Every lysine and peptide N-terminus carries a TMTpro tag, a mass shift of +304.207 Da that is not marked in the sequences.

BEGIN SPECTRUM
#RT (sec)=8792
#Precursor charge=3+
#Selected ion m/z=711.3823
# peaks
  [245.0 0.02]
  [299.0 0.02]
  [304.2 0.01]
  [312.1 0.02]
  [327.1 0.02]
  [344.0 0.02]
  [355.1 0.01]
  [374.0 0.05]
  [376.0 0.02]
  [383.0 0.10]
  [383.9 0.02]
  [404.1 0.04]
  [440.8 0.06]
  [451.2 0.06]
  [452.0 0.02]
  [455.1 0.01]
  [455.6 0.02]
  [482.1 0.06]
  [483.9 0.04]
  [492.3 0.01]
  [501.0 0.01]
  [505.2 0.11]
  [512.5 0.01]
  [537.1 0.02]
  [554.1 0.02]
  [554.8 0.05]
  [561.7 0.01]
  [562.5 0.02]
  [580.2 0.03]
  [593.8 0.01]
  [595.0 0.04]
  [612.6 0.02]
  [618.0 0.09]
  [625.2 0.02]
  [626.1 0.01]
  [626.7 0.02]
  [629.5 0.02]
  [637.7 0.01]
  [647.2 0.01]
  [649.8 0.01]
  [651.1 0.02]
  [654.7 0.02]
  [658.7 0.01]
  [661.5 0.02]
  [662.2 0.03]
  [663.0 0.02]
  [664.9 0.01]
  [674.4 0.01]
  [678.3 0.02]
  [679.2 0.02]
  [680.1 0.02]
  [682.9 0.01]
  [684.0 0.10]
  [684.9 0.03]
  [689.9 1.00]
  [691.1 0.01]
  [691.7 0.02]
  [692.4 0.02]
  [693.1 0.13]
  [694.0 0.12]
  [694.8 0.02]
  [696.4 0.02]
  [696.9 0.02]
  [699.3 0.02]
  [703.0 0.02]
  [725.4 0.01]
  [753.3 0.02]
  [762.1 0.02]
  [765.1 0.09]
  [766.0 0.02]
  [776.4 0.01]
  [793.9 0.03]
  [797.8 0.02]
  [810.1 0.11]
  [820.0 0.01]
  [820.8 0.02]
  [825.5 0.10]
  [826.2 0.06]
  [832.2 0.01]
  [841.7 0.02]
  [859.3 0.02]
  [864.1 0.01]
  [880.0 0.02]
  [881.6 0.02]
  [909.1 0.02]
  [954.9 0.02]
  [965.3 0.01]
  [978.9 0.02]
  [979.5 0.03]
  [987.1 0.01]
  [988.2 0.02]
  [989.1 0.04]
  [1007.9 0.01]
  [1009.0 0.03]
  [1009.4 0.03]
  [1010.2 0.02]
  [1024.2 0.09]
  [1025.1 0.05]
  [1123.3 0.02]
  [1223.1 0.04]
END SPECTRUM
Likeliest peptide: VTLM[+15.9949]DEVDVTNLVAHR [99%]
Mods: oxidation on M4
Chemical formula: C85[13C]7H155N23[15N]2O30S
Precursor error: -0.8 ppm
Matched intensity: 28%
Bonds covered: 12 of 15
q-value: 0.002
Order not fixed by the main ion series: T2-L3, T10-N11, A14-H15
Annotated peaks:
ion	m/z
y(3)+	383.0
y(3)+ 13C	383.9
b(1)+	404.1
y(4)+	482.1
b(2)+ or b(6)++	505.2
y(5)+	595.0
b(3)+	618.0
y(11)++	626.7
y(12)++	684.0
b(4)+	765.1
b(4)+ 13C	766.0
y(7)+	810.1
b(12)++	825.5
y(8)+	909.1
b(15)++	979.5
b(6)+	1009.4
b(6)+ 13C	1010.2
y(9)+	1024.2
y(9)+ 13C	1025.1

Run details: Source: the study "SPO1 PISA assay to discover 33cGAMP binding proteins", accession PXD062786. The analysed material came from Bacillus phage SPO1. Infected lysate plus ligand (200 µM) heated 48–58 °C; soluble fraction reduced, alkylated, precipitated, trypsin/LysC digested, TMTpro 16-plex labelled, pooled, high-pH fractionated (6); Orbitrap Eclipse with FAIMS, 180-min nanoLC, SPS-MS3 quantification. Digestion: trypsin. The instrument in this experiment was Orbitrap Eclipse; ions were fragmented by CID. MS2 resolution: low (0.5 m/z tolerance).